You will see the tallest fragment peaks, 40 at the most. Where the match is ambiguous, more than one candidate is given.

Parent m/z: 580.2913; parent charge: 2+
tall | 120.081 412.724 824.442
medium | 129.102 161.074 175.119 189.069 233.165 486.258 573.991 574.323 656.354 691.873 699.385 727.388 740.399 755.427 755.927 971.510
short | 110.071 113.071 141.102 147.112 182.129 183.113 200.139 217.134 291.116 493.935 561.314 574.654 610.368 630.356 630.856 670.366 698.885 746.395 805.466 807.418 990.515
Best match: GMFPGGYFKR - 99%
PTMs: none | Formula: C55H78N14O12S | Calculated mass: 1158.5644 Da | Precursor error: +3.1 ppm | Explained intensity: 59% | Cleavages seen: 5 of 9 | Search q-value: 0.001 | Protein: Polyribonucleotide nucleotidyltransferase (pnp, B2UNA9) | Measured neutral mass: 1158.568 Da | Specificity: one end was not made by the enzyme
Annotated peaks:
immonium F 120.081
a2 161.074
y1 175.119
b2 189.069
y7^2 412.724
y8^2 486.258
y5 670.366
y6 727.388
y7-17 807.418
y7 824.442
y8 971.510

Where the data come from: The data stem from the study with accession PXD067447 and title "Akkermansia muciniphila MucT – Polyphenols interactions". The sample originates from Akkermansia muciniphila ATCC BAA-835. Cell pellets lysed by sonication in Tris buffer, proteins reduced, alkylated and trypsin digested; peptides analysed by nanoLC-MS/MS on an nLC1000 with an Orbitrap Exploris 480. Conditions of this sample: strain: MucT (ATCC BAA-835); material: cells; medium: basal medium; treatment: vehicle control; time: 21 h. enzyme=trypsin. The peptide ions were fragmented by HCD; the mass spectrometer was Orbitrap Exploris 480.